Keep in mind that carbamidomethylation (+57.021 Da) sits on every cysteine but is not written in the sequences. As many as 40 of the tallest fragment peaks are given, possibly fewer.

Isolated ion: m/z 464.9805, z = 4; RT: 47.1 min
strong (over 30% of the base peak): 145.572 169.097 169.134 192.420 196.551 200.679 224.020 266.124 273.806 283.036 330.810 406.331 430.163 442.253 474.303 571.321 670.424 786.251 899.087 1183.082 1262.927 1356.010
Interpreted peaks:
y5 571.321
b3 266.124
Candidate: AGHWTPEAAVEHPEAVR (0.60)
Neutral mass: 1855.893 Da

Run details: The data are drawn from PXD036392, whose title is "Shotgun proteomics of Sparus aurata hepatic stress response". Sampled organism(s): Sparus aurata. The proteins were cleaved with trypsin. Analysis was carried out on Q Exactive.